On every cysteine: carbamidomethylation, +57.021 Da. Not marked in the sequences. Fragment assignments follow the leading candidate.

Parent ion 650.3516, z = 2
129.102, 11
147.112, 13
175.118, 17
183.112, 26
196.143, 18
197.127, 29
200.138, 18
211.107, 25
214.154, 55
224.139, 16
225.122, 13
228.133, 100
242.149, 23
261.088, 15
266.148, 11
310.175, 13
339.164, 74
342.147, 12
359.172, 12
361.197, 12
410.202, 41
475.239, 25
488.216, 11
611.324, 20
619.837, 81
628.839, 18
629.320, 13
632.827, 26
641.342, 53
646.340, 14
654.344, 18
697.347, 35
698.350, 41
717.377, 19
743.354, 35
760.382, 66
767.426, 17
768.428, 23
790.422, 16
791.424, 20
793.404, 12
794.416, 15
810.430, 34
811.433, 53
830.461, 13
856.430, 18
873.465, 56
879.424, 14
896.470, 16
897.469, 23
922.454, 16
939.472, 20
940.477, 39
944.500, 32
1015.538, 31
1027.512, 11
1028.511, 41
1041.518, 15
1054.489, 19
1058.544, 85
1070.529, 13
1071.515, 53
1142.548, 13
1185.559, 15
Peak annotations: 175.118: y1+ +R, 361.197: y2+ +W, 475.239: y3+ +N, 646.340: y4+ +K(+43.01), 760.382: y5+ +N, 873.465: y6+ +L, 944.500: y7+ +A, 1058.544: y8+ +N, 242.149: b2+ +QL, 743.354: y5-NH3+, 856.430: y6-NH3+, 1041.518: y8-NH3+, 224.139: b2-H2O+, 225.122: b2-NH3+, 339.164: b3-NH3+, 410.202: b4-NH3+, 214.154: a2+, 641.342: prec-H2O++
Suggested sequence: QLNALNK(+43.01)NWR (0.90)
Elemental formula: C56H90N20O16
Mass error: +3.3 ppm
Explained intensity: 37%
Bond coverage: 8 of 9
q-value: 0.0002
Source protein: Aldo-keto reductase family 1 member A1 (AKR1A1, P14550)
Residues: 288-297

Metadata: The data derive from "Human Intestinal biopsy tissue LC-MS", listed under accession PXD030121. The biological source of the sample is Homo sapiens. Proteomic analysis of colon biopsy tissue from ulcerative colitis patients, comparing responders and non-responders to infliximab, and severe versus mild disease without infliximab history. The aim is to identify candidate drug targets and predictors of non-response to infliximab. Experimental condition: material: colon biopsy tissue; clinical group: severe ulcerative colitis; treatment: none (no infliximab history). The sample was digested using trypsin. Peptides were fragmented with HCD and the spectra were recorded on Orbitrap Exploris 480.